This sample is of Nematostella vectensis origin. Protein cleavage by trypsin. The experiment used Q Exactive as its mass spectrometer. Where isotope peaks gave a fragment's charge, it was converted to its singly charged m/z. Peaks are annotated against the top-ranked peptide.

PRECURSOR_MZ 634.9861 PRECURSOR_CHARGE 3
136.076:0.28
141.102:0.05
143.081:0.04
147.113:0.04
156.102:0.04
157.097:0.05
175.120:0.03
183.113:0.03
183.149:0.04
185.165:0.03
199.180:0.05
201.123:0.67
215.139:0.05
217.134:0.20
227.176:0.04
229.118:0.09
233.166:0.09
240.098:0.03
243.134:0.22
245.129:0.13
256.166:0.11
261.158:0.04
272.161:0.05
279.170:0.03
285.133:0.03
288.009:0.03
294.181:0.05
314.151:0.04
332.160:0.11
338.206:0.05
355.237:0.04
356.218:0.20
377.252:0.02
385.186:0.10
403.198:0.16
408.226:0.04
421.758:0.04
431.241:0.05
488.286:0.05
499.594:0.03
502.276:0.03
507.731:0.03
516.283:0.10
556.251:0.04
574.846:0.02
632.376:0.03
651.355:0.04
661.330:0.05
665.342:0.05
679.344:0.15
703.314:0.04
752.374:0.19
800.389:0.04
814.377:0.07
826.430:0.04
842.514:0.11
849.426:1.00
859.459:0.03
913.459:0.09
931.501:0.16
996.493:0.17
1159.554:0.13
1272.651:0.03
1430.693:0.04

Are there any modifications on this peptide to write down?
No, nothing to report.

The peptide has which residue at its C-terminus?
Lysine [K].

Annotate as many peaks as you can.
y7 at 849.43, a2 at 201.12, immonium Y at 136.08, internal PF-CO at 217.13, y6 at 752.37, y8 at 996.49, internal PFSA at 403.20, internal PFSAIY at 679.34, internal PF at 245.13, y9 at 1159.55, internal PFS at 332.16, internal PFSAI at 516.28, b2 at 229.12, y3 at 431.24, y2 at 294.18, internal SAI at 272.16, y5 at 665.34, y1 at 147.11, internal PFS-H2O at 314.15, internal PSYAH at 556.25, y4 at 502.28, internal HF at 285.13, y10 at 1272.65

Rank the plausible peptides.
DIPFSAIYFPSYAHFK (0.99)